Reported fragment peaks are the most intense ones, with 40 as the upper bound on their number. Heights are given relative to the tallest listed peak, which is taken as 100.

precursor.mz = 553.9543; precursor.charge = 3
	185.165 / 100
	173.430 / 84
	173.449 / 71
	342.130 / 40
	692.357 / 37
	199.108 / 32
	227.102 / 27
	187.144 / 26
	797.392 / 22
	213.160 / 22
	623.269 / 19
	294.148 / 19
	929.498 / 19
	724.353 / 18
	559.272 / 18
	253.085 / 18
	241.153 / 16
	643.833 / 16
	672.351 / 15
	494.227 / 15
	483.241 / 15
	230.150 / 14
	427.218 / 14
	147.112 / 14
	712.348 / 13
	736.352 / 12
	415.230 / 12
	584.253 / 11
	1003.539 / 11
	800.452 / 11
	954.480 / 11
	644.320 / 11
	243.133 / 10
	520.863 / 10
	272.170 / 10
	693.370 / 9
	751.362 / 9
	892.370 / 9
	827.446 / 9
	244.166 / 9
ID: LVPEDLEKIEAEM[Oxidation]K
Match confidence: fairly confident
Modified residues: oxidation on M13 | Calculated monoisotopic mass: 1658.8437 Da | Error: -1.6 ppm | Explained intensity: 46% | Source protein: Threonine--tRNA ligase (thrS, Q189B8) | Residues: 112-125 | Species: Clostridioides difficile | Measured neutral mass: 1658.841 Da
Marked peaks: y1 = 147.112, a2 = 185.165, b2 = 213.160, y2-CH4SO = 230.150, y2 = 294.148, internal PED = 342.130, y4 = 494.227, y5-CH4SO = 559.272, internal PEDLE = 584.253, y5 = 623.269, y6-CH4SO = 672.351, y12-CH4SO^2+ = 692.357, internal PEDLEK = 712.348, y12^2+ = 724.353, y6 = 736.352, y7-CH4SO = 800.452, y8-CH4SO = 929.498

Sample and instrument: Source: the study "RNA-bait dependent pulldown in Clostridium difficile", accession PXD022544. The sample material stems from Clostridioides difficile 630. The sample: strain: 630; material: cell lysate; extract: RNA-bait pull-down eluate (streptavidin beads). Digestion enzyme: trypsin. Setup: Orbitrap Fusion, HCD.